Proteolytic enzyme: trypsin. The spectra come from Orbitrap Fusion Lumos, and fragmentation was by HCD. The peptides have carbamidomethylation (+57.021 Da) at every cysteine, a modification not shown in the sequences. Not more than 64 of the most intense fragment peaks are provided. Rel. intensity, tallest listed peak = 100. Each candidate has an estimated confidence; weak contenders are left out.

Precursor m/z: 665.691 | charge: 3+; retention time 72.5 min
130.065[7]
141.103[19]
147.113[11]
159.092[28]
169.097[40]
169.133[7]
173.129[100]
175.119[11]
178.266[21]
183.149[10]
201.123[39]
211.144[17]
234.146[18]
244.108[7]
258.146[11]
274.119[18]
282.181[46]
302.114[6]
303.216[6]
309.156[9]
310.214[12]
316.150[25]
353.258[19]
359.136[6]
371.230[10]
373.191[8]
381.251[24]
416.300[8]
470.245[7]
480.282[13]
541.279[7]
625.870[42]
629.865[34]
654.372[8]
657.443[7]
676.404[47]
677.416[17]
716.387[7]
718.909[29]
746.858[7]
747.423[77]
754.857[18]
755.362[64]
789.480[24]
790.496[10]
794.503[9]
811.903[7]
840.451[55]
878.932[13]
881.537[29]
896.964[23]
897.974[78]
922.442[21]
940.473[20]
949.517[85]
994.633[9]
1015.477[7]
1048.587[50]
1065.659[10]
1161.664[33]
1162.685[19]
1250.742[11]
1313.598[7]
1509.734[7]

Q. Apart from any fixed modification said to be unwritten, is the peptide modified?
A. No, none.

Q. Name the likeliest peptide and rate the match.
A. SLDWGWGQAISHQLLKR, 0.99

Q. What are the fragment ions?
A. 173.13 -> a2; 897.97 -> y15++; 747.42 -> y13++; 840.45 -> y14++; 625.87 -> y11++; 201.12 -> b2; 881.54 -> y7; 718.91 -> y12++; 159.09 -> immonium W; 316.15 -> b3; 175.12 -> y1; 1250.74 -> y11; 1065.66 -> y9; 794.50 -> y6; 994.63 -> y8; 416.30 -> y3; 657.44 -> y5; 303.22 -> y2; 359.14 -> internal DWG
Probably mixed in: APLVCLPVFVSK, 2+, precursor 665.38. Ions: 147.11 -> y1; 169.10 -> b2; 234.15 -> y2; 282.18 -> b3; 381.25 -> b4; 480.28 -> y4; 541.28 -> b5; 676.40 -> y6; 949.52 -> y8; 1048.59 -> y9